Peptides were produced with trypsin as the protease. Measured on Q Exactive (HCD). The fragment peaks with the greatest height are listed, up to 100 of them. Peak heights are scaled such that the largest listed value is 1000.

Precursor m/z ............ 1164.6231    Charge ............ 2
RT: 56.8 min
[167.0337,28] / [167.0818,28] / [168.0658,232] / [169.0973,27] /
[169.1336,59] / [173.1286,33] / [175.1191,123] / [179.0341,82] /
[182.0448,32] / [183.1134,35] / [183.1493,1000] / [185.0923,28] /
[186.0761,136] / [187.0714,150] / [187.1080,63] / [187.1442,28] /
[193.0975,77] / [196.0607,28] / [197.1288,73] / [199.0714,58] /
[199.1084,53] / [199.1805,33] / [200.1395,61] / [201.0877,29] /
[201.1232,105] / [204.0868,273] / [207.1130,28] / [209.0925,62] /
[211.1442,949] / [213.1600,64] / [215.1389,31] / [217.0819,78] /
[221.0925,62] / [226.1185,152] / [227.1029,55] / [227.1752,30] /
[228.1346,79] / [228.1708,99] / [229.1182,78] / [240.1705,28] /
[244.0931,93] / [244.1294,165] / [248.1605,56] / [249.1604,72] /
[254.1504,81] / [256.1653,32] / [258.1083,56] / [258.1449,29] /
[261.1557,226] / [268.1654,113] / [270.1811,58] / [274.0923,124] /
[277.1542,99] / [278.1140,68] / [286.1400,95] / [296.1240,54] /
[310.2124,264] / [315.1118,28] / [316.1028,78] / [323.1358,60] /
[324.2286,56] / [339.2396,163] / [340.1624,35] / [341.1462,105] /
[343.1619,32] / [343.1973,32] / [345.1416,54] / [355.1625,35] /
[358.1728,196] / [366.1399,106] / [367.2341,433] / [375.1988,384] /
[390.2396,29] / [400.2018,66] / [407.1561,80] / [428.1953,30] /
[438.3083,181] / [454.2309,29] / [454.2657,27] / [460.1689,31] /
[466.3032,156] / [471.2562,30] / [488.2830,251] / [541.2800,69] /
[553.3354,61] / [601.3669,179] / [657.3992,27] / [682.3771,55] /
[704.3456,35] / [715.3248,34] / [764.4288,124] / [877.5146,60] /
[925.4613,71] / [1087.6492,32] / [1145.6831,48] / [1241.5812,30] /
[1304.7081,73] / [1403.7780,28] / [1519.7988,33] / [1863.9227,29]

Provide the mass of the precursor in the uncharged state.
From (m/z − 1.00728) × 2 we get 2327.232 Da.

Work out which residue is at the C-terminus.
Lysine, K.

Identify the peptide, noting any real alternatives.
{"PLVGVSEQDVC(+57.02)GPLLYLLNNK": 0.99}

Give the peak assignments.
183.15 a2 | 211.14 b2 | 367.23 b4 | 375.20 y3 | 310.21 b3 | 488.28 y4 | 261.16 y2 | 358.17 y3-17 | 438.31 a5 | 601.37 y5 | 244.13 y2-17 | 339.24 a4 | 466.30 b5 | 764.43 y6 | 268.17 int GPL | 277.15 int LY | 244.09 int QD | 228.13 int LN | 217.08 int SE | 1304.71 y11 | 249.16 int LY-28 | 925.46 b9 | 213.16 int LV | 187.11 int VS | 200.14 int LN-28 | 553.34 b6 | 877.51 y7 | 270.18 int LVG | 199.07 int SE-18 | 324.23 int PLL | 258.11 int EQ | 682.38 b7 | 345.14 int SEQ | 199.18 int LL-28 | 256.17 int VGV | 1087.65 y9 | 343.16 int QDV | 343.20 int VGVS | 460.17 int SEQD | 1241.58 b12 | 428.20 int C(+57.02)GPL | 471.26 y4-17 | 227.18 int LL | 390.24 int LLY | 315.11 int C(+57.02)GP | 1403.78 y12 | 169.10 int VS-18

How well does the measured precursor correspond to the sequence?
Using the theoretical m/z of 1164.6170, one obtains an error of +5.2 ppm.

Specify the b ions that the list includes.
b2, b3, b4, b5, b6, b7, b9 and b12.